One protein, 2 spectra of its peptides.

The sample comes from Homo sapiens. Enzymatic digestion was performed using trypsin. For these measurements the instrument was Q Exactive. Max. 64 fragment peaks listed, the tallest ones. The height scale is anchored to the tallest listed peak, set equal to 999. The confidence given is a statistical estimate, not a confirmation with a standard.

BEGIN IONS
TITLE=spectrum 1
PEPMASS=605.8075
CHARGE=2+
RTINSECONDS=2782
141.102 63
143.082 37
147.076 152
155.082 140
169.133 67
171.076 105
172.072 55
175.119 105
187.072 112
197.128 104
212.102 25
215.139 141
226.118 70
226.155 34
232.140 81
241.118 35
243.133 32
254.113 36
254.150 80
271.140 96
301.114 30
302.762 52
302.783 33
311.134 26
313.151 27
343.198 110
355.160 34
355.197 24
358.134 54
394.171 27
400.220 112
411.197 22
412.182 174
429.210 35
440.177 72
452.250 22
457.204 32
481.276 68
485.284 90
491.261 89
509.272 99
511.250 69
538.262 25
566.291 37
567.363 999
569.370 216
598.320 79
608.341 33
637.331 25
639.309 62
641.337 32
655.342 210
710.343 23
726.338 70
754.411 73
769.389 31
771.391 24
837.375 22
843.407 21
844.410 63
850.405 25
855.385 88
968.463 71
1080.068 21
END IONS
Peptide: GENGVVGPTGPVGA
Probability correct: 99%
Explained peaks: 147.08 is y(2), 187.07 is b(2), 254.15 is VGP internal, 271.14 is NGV internal, 301.11 is b(3), 313.15 is GPTG internal, 343.20 is y(4), 355.20 is VGPT internal, 358.13 is b(4), 400.22 is y(5), 429.21 is a(5), 440.18 is b(5)-NH3, 452.25 is PTGPV internal, 457.20 is b(5), 509.27 is PTGPVG internal, 538.26 is b(6)-H2O, 598.32 is y(7), 637.33 is y(8)-H2O, 655.34 is y(8), 710.34 is b(8), 754.41 is y(9), 850.41 is b(10)-H2O

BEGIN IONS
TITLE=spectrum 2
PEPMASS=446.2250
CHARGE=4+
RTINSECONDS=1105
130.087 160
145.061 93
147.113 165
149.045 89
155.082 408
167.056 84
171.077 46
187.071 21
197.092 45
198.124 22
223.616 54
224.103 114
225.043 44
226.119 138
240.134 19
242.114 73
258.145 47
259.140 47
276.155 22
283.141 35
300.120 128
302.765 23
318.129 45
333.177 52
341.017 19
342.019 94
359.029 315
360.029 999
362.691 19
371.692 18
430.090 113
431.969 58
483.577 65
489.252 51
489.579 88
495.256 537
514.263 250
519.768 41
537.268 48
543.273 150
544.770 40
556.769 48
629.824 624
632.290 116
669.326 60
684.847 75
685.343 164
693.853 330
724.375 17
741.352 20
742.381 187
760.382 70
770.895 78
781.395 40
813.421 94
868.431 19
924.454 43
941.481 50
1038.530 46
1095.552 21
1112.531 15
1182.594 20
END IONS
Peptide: GPSGPQGIRGDKGEP(ox)GEK
Probability correct: 90%
Explained peaks: 130.09 is y(1)-NH3, 145.06 is SG internal, 147.11 is y(1), 155.08 is b(2), 171.08 is P(ox)G internal, 187.07 is GE internal, 198.12 is PQ-CO internal, 223.62 is y(4)^2, 224.10 is b(3)-H2O, 226.12 is PQ internal, 242.11 is b(3), 258.15 is y(2)-H2O, 276.16 is y(2), 283.14 is GPQ internal, 300.12 is GEP(ox) internal, 333.18 is y(3), 371.69 is y(7)-H2O^2, 431.97 is y(17)^4, 495.26 is y(14)^3, 514.26 is y(15)^3, 543.27 is y(16)^3, 544.77 is y(10)^2, 629.82 is y(12)^2, 632.29 is y(6), 684.85 is y(13)-H2O^2, 685.34 is y(13)-NH3^2, 693.85 is y(13)^2, 742.38 is y(14)^2, 760.38 is y(7), 770.90 is y(15)^2

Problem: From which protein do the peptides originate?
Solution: Collagen alpha-2(I) chain (COL1A2, P08123).

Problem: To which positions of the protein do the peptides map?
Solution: GENGVVGPTGPVGA (748-761), GPSGPQGIRGDKGEPGEK (997-1014).

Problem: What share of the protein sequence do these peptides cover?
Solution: 2%, that is 32 of 1366 residues.